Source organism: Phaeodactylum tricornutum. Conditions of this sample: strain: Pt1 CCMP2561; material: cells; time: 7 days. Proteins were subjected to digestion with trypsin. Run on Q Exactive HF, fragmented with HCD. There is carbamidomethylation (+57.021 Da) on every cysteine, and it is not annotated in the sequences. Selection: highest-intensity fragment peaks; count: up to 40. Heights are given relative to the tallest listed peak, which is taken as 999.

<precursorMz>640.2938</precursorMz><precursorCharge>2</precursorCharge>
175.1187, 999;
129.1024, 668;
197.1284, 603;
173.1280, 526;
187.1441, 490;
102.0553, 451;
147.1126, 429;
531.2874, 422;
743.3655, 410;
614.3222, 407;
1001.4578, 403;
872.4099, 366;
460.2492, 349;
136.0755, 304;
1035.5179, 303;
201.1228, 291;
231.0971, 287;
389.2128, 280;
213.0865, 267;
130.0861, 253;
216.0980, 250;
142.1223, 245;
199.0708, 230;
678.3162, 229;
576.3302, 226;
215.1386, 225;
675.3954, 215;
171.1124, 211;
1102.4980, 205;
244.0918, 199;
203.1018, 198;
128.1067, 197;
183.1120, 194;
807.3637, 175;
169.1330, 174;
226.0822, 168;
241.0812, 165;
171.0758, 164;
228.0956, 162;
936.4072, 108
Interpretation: LTEEEM(ox)AAVDR
Probability correct: 0.99
Mods: oxidation on M6
Elemental formula: C51H86N14O22S
Theoretical neutral mass: 1278.5762 Da
Precursor error: -2.4 ppm
Intensity explained: 46%
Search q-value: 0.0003
Observed mass: 1278.573 Da
Residues the ladder does not order: L1-T2, V9-D10
Matched peaks: 175.1187 y1+ | 197.1284 b2-H2O+ | 187.1441 a2+ | 102.0553 immonium E | 531.2874 y5+ | 743.3655 y7-CH4SO+ | 614.3222 y6-CH4SO+ | 872.4099 y8-CH4SO+ | 460.2492 y4+ | 389.2128 y3+ | 678.3162 y6+ | 215.1386 b2+ | 1102.4980 y10-CH4SO+ | 807.3637 y7+ | 936.4072 y8+